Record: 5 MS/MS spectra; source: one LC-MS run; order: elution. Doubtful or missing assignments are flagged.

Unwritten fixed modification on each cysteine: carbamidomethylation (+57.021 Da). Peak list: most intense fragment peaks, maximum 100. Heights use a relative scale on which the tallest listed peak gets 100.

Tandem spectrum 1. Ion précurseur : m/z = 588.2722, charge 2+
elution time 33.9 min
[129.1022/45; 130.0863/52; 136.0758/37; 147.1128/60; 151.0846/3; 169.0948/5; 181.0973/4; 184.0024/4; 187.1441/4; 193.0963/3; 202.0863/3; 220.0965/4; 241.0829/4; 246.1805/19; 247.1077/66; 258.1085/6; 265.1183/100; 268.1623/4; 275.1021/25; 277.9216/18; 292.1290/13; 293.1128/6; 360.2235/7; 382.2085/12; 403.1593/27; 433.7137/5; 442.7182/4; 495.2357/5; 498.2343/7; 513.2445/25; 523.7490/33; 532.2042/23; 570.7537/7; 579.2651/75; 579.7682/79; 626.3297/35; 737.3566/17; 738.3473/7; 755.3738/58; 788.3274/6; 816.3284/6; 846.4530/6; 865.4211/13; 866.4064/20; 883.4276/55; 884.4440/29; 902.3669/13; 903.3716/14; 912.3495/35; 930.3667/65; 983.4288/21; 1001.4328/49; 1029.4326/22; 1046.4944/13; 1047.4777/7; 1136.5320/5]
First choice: unidentified

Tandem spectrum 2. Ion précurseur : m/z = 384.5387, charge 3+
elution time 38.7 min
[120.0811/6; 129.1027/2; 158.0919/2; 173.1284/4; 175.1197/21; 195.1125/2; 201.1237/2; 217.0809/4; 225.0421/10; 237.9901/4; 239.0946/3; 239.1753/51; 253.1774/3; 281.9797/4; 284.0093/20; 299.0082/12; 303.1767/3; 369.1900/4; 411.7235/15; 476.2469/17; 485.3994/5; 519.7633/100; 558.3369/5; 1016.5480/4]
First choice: LSELEAALQR with a sodium ion in place of a proton (+21.982 Da); the site is not settled, fairly high, 90%
Ions assigned: 158.0919: y1-NH3, 173.1284: a2, 175.1197: y1, 201.1237: b2, 217.0809: internal-SE, 303.1767: y2, 411.7235: y7++, 476.2469: y8++, 519.7633: y9++, 558.3369: y5

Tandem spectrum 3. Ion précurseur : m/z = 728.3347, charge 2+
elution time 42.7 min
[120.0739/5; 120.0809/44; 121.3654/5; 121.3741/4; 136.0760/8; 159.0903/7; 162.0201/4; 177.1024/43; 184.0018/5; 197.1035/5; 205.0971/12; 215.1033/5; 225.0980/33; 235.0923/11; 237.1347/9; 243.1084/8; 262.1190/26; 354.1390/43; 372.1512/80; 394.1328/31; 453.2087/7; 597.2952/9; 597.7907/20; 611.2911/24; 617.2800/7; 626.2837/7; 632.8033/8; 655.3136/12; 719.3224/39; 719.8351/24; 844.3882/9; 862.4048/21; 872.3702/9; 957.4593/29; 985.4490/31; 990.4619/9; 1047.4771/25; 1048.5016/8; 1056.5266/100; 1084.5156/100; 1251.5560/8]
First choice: unknown

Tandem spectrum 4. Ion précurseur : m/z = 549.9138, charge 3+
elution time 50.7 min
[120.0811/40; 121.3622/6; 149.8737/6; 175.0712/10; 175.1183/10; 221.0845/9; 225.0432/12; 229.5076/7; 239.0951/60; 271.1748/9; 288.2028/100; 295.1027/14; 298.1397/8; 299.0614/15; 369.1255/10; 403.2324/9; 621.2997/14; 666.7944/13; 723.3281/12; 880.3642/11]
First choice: DSLLQDGEFSMDLR plus a sodium ion in place of a proton (+21.982 Da), site not determined, fairly high, 90%
Ions assigned: 120.0811: immonium F, 175.0712: a2, 175.1183: y1, 271.1748: y2-NH3, 288.2028: y2, 298.1397: b3-H2O, 403.2324: y3, 621.2997: y5, 666.7944: y11++, 880.3642: b8

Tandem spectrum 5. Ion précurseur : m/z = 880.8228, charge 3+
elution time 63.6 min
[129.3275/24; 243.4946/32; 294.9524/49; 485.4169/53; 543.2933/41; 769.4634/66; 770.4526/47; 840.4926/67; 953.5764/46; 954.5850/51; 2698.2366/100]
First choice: TKEQIVEM(ox)LVQEQLLAILPEAAR as its M+2 isotope, low, 60%
Ions assigned: 543.2933: y5, 769.4634: y7, 840.4926: y8, 953.5764: y9, 954.5850: y9 M+1

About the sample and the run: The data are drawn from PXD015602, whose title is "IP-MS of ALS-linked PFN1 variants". Sampled organism(s): Homo sapiens. Conditions of this sample: extract: immunoprecipitation of PFN1. The peptides result from digestion with trypsin. Instrument used: Q Exactive. Fragmentation used: HCD.